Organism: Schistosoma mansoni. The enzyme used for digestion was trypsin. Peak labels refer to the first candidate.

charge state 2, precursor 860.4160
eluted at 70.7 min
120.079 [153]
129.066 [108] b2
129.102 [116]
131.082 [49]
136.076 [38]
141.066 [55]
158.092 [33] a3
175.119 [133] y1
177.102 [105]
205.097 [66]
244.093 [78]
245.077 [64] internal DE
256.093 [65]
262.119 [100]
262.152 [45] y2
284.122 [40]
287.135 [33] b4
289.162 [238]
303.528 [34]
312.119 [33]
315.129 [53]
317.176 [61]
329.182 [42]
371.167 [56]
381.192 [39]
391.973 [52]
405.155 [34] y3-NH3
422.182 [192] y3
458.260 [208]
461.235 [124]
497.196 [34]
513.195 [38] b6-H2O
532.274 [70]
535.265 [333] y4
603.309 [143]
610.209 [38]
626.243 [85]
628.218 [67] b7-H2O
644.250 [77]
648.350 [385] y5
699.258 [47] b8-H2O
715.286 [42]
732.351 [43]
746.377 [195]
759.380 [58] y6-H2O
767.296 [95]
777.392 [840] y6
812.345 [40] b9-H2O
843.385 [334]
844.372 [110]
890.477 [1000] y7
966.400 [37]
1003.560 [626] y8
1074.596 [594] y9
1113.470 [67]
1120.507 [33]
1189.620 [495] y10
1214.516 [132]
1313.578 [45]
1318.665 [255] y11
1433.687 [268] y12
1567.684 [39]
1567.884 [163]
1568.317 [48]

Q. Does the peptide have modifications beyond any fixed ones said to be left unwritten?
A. Yes, it has carbamidomethylation on C14.

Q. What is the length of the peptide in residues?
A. It contains 16 residues.

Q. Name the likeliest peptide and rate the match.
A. GAGTDEDALIEILC[Carbamidomethyl]SR, confident

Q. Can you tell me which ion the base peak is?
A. Peak at m/z 890.477, assigned y7: the last 7 residues (IEILCSR), charge 1+.

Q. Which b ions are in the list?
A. b2 and b4.

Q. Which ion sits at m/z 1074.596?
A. Assignment for m/z 1074.596: y9, i.e. the last 9 residues (ALIEILCSR), charge 1+.